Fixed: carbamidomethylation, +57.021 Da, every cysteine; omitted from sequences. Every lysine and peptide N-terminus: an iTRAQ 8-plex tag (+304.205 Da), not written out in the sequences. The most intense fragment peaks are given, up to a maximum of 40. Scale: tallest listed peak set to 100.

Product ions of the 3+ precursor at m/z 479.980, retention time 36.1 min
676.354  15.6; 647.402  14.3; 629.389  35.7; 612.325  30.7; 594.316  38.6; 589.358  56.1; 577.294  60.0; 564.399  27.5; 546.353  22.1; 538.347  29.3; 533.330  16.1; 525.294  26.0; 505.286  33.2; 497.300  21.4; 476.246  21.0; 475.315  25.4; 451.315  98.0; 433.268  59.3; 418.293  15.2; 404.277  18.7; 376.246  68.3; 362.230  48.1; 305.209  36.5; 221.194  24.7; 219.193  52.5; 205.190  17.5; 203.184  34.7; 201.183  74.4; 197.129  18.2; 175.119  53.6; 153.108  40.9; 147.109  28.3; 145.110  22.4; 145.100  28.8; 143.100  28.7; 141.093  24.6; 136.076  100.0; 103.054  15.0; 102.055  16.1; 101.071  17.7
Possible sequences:
1. QLTVQLK: very strong
Monoisotopic mass: 1436.9176 Da
Share of listed intensity explained: 22%
Bonds covered: 5 of 6
Assigned peaks:
- y1, 451.315
- y2, 564.399
- b1, 433.268
- b2, 546.353
- b3, 647.402
- b3-H2O, 629.389
- imm(Q), 101.071
- tag ion, 305.209
Likely interfering peptide: GYSFVTTAER, 3+, precursor 478.92. Ions: y1 175.119, y4 476.246, b2 525.294, y5 577.294, b3 612.325, y6 676.354

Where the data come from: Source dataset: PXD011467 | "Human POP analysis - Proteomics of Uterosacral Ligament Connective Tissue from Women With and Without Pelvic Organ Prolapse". Species sampled: Homo sapiens. Proteins were cut into peptides with trypsin. Tandem mass spectra were obtained on Q Exactive.